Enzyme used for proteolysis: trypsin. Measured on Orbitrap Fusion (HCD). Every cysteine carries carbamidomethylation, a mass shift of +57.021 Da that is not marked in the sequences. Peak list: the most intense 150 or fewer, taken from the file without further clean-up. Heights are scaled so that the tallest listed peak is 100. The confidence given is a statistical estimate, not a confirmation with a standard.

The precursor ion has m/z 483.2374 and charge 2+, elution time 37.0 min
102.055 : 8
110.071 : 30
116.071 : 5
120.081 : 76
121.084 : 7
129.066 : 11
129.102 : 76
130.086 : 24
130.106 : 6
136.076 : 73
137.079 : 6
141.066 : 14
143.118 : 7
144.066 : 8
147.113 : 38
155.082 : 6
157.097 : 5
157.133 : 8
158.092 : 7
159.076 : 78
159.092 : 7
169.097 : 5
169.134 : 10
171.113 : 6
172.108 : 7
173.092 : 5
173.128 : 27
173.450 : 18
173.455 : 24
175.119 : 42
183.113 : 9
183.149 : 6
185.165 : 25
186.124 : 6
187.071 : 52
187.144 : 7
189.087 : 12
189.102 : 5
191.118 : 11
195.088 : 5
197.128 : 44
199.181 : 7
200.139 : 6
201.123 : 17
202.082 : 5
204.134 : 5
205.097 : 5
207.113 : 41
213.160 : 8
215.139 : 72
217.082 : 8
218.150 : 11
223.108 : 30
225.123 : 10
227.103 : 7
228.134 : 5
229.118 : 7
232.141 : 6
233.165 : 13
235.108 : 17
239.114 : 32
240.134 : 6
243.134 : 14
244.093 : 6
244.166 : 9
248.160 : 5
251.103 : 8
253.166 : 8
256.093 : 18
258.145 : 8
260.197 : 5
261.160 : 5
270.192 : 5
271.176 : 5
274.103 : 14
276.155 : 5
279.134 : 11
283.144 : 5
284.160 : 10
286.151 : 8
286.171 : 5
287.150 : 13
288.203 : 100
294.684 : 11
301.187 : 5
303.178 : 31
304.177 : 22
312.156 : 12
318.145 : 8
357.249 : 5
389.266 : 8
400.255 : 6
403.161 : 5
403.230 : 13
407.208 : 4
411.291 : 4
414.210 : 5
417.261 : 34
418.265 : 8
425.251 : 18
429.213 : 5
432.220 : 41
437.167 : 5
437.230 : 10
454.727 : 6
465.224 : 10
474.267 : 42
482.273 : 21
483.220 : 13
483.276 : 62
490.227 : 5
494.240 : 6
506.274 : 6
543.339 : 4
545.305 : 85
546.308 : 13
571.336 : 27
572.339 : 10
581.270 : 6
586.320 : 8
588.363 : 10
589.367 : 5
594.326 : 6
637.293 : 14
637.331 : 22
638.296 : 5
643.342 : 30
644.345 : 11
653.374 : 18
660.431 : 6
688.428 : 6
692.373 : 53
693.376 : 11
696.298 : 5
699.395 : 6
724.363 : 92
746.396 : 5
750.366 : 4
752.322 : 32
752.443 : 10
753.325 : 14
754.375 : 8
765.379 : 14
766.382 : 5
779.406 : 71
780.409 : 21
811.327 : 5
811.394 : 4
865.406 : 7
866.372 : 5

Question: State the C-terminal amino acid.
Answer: Arginine, R.

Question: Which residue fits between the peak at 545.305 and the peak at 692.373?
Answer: The distance between the peaks is 147.068, which fits the residue mass of phenylalanine (F), 147.068.

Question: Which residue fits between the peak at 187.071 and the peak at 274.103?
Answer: A residue mass of 87.032, that of serine (S), matches the observed gap of 87.032.

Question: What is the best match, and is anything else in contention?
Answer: DASFLEQR, 0.99

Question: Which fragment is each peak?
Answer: imm. E 102.055 | imm. F 120.081 | imm. F iso1 121.084 | y1-NH3+ 158.092 | a2+ 159.076 | y1+ 175.119 | b2+ 187.071 | b3-H2O+ 256.093 | b3+ 274.103 | y2-NH3+ 286.151 | y2+ 303.178 | b4-H2O+ 403.161 | y3-H2O+ 414.210 | y3+ 432.220 | y4+ 545.305 | y4+ iso1 546.308 | y5+ 692.373 | y5+ iso1 693.376 | y6+ 779.406 | y6+ iso1 780.409

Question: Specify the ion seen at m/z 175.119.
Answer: The ion observed at m/z 175.119 is y1+. It represents the last residue (R), charge 1+.